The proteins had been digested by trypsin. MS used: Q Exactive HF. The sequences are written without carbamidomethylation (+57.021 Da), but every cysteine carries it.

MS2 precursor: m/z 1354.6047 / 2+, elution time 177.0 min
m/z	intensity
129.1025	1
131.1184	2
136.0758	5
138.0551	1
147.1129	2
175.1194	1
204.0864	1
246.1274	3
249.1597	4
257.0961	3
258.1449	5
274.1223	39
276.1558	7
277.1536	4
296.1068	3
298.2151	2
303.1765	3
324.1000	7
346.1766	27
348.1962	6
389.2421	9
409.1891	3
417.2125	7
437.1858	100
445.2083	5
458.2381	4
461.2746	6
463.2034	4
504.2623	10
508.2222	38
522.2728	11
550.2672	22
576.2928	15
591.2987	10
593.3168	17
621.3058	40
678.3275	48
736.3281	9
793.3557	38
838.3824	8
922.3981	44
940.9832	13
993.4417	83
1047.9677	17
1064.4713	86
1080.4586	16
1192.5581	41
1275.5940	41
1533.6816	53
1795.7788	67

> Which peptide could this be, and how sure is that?
LCYIALDFDEEM[+15.9949]KAAEDSSDIEK - very strong

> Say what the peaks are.
ion	m/z
y(1)	147.1129
y(2)	276.1558
y(3)	389.2421
y(4)	504.2623
y(5)	591.2987
y(6)	678.3275
y(7)	793.3557
y(8)	922.3981
y(9)	993.4417
y(10)	1064.4713
y(11)	1192.5581
b(2)	274.1223
b(3)	437.1858
b(4)	550.2672
b(5)	621.3058
y(1)-18	129.1025
y(2)-18	258.1449
y(14)-64	1533.6816
y(16)-64	1795.7788
a(2)	246.1274
a(3)	409.1891
a(4)	522.2728
internal-YI-28	249.1597
internal-YI	277.1536
internal-CY-28	296.1068
internal-CY	324.1000
internal-YIAL	461.2746
internal-CYIA	508.2222
immonium Y	136.0758

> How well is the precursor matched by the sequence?
Against the calculated m/z of 1354.6013, the error is +2.5 ppm.

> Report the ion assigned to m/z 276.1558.
At m/z 276.1558: y(2), corresponding to the last 2 residues (EK), charge 1+.

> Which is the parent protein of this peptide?
Actin (ACT1, P53476, Toxoplasma gondii), residues 217 to 239.